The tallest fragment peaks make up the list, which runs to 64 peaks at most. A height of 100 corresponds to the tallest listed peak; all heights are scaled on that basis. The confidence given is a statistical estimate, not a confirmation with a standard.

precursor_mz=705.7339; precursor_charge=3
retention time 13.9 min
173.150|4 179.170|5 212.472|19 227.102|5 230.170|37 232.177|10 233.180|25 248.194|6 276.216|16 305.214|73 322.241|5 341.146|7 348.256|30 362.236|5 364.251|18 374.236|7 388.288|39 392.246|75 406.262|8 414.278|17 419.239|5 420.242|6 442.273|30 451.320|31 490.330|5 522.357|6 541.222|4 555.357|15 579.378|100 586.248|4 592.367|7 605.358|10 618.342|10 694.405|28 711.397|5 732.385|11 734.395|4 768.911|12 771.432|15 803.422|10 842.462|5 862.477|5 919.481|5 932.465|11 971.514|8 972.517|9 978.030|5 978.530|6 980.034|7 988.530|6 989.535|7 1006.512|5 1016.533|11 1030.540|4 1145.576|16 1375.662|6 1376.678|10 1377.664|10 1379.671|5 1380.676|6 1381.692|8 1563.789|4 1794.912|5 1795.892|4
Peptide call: [TMTpro]-SPENAEGK[TMTpro]DGAK[TMTpro]
Estimated confidence: 99%
Mods: a TMTpro tag on the N-terminus, a TMTpro tag on K8 and a TMTpro tag on K12; Calculated mass: 2114.1789 Da; Error: +0.4 ppm; Bonds covered: 9 of 11; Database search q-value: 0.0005; Taxon: Rattus norvegicus; Order taken from the database: P2-E3, G7-K8
Assigned peaks:
y1 +K[TMTpro]: 451.320
y2 +A: 522.357
y3 +G: 579.378
y4 +D: 694.405
y6++ +GK[TMTpro]: 592.367
y11++: 862.477
b1 +[TMTpro]-S: 392.246
b3 +PE: 618.342
b4 +N: 732.385
b5 +A: 803.422
b6 +E: 932.465
b8++ +GK[TMTpro]: 711.397
b9++ +D: 768.911
a1: 364.251
internal-PEN: 341.146
internal-PENAE: 541.222
internal-GK[TMTpro]D: 605.358
internal-EGK[TMTpro]D: 734.395
whole tag: 305.214

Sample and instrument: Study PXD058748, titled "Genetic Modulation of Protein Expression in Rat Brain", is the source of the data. The sample was sourced from Rattus norvegicus. Sample details: material: whole brain. Enzyme used for proteolysis: trypsin. Acquired on Orbitrap Fusion with HCD.